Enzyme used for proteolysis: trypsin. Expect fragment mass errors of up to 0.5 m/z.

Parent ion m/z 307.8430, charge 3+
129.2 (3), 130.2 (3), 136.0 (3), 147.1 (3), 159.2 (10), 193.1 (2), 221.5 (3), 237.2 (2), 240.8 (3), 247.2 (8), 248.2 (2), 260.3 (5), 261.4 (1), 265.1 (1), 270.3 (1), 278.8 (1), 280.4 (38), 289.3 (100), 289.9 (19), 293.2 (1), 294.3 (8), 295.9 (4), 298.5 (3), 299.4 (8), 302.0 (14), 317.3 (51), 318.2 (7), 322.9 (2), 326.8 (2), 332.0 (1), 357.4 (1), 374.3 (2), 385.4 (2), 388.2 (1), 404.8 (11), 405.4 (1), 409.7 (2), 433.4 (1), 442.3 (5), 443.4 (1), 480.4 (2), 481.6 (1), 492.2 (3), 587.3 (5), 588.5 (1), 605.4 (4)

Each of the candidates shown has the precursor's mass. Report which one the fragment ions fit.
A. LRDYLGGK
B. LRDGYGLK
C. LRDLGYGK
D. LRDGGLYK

B

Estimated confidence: 0.99
Peak assignments:
m/z 129.2: y1-H2O
m/z 130.2: y1-NH3
m/z 147.1: y1
m/z 159.2: y3^2+
m/z 193.1: b3^2+
m/z 240.8: y4^2+
m/z 260.3: y2
m/z 299.4: y3-H2O
m/z 302.0: prec-H2O^3+
m/z 317.3: y3
m/z 404.8: y7^2+
m/z 442.3: b4
m/z 443.4: b4 13C
m/z 480.4: y4
m/z 587.3: b5-H2O
m/z 588.5: b5-H2O 13C
m/z 605.4: b5